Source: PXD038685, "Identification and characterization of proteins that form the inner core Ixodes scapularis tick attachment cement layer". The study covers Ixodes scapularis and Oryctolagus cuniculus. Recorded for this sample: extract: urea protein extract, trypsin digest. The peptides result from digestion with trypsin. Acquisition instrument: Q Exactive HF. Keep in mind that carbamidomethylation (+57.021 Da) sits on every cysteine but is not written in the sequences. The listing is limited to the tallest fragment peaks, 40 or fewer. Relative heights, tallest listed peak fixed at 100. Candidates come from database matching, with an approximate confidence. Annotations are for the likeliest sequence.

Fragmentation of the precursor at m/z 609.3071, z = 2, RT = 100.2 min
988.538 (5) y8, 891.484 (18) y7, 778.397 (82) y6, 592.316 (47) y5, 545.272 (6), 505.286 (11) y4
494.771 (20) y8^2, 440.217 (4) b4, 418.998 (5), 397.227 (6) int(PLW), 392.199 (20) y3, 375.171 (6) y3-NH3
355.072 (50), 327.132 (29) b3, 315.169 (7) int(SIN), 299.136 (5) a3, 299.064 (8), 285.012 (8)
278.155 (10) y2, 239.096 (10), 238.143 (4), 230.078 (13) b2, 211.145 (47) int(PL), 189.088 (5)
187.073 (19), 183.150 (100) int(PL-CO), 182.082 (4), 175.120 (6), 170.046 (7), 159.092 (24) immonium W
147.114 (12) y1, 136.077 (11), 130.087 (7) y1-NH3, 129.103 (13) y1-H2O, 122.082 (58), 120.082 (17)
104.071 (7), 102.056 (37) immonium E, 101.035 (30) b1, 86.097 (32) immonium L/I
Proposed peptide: (+43.01)-GEPLWSINMK
Probability correct: 90%
Modified residues: carbamylation on the N-terminus; Calculated mass: 1216.5910 Da; Error: +7.1 ppm; Matched intensity: 72%; Backbone bonds with an ion: 9 of 9; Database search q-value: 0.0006; Organism: Ixodes scapularis; Observed mass: 1216.600 Da; Order not shown by the fragments: none